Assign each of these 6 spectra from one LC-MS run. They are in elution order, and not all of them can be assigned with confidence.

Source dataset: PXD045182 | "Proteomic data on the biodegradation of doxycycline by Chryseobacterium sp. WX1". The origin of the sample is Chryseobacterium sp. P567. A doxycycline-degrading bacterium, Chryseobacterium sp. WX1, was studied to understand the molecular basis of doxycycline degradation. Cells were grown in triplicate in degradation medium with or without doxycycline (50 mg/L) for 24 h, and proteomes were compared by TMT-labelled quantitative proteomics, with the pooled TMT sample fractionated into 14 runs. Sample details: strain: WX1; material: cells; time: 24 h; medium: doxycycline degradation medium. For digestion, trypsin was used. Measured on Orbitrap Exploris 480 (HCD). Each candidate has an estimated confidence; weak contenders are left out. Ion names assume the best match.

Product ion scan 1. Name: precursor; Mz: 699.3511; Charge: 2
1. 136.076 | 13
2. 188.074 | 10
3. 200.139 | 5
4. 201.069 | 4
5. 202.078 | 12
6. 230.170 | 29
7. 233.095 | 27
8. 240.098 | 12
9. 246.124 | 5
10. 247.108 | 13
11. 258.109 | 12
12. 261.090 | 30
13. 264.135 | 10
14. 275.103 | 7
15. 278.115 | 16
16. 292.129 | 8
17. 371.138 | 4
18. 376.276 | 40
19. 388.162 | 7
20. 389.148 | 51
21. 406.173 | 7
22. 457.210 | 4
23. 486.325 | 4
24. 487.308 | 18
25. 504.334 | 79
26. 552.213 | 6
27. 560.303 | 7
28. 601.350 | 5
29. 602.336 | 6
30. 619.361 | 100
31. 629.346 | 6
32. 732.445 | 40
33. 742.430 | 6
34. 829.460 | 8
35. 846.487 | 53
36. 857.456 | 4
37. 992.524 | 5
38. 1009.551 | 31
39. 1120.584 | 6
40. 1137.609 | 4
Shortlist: no reliable match

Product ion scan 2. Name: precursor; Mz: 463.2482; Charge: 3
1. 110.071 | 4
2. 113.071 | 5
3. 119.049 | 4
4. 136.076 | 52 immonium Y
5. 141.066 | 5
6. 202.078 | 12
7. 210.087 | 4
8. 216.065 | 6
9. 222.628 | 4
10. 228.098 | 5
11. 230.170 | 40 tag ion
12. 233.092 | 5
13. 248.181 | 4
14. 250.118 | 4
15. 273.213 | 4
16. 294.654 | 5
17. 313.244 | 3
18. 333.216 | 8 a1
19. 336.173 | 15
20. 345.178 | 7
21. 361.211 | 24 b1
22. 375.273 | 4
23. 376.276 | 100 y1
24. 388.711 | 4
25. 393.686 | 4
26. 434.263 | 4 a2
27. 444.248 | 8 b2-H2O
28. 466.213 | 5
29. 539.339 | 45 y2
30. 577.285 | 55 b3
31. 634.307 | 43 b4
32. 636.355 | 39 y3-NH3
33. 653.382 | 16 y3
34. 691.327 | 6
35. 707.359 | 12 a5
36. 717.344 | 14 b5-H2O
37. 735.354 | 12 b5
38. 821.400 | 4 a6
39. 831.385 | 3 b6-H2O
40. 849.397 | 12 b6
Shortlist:
* (tmt)-MTDGTNYK(tmt), probable, 95%
Error: +0.6 ppm
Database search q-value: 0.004
Residues whose order the peaks leave open: T2-D3

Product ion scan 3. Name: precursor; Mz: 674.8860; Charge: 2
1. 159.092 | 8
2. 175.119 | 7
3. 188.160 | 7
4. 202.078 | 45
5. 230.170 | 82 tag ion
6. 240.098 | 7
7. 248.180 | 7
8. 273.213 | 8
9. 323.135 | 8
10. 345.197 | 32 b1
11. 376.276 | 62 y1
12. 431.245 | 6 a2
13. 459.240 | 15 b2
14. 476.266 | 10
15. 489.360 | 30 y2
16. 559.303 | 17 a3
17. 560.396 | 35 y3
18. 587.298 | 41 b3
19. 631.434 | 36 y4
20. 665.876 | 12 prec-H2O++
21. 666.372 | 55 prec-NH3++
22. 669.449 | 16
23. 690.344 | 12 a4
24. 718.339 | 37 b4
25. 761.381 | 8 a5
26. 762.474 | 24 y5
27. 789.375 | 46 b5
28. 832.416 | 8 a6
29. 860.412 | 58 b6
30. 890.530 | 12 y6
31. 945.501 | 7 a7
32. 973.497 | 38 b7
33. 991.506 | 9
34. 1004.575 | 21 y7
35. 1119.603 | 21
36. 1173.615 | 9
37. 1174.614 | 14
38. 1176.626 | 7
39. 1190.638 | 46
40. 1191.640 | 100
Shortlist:
* (tmt)-DNQMAAIK(tmt), secure, 99%
Error: -0.9 ppm
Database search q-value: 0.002
Residues whose order the peaks leave open: none

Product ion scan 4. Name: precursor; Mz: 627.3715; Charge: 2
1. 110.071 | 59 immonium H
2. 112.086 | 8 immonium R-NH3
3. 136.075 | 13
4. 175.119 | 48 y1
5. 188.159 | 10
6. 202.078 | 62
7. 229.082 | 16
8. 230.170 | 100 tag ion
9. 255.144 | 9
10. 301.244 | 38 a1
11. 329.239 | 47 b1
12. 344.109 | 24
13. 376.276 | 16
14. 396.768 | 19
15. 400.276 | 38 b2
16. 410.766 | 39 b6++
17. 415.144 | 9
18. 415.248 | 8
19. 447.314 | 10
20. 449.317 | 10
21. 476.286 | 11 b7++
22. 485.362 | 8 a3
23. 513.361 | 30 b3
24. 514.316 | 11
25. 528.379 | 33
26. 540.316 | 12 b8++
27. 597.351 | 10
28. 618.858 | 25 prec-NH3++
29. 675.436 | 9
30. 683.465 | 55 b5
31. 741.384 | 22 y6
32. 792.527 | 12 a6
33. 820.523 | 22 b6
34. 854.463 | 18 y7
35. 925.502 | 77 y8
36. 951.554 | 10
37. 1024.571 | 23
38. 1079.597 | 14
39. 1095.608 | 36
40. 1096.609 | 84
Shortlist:
* (tmt)-VAILGHMQR, probable, 95%
Error: +0.6 ppm
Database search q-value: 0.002
Residues whose order the peaks leave open: L4-G5

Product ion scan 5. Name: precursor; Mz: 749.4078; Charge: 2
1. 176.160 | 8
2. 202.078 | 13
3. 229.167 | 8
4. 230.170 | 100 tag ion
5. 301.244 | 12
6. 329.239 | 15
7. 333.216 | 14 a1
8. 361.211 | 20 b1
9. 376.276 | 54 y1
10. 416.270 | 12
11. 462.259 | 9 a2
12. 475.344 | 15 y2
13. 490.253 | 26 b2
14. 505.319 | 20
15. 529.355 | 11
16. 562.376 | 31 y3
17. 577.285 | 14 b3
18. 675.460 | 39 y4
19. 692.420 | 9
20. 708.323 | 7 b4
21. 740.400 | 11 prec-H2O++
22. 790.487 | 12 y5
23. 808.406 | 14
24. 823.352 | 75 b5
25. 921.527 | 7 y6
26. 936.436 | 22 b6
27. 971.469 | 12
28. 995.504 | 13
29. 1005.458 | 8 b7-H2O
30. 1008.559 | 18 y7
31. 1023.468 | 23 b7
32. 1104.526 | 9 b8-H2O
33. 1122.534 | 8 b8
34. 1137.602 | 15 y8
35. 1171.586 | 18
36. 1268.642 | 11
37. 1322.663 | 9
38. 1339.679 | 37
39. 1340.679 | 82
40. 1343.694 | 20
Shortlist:
* (tmt)-MESMDISVK(tmt), secure, 99%
Error: +1.7 ppm
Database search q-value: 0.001
Residues whose order the peaks leave open: none

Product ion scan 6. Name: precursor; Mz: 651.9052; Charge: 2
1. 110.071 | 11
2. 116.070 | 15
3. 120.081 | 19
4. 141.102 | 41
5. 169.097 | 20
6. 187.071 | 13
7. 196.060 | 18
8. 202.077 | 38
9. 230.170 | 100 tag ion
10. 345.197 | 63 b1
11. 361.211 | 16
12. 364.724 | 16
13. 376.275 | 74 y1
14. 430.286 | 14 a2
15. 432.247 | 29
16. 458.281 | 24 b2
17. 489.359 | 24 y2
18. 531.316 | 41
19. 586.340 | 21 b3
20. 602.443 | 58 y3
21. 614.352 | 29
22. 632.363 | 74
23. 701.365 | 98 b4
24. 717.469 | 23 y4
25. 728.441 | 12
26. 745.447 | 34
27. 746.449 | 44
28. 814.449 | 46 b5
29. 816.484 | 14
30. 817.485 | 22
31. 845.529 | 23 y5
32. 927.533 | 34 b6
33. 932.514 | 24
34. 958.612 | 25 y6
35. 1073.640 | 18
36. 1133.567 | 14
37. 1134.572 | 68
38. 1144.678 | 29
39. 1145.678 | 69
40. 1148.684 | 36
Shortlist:
* (tmt)-DLQDILK(tmt), probable, 90%
Error: -0.2 ppm
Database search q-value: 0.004
Residues whose order the peaks leave open: none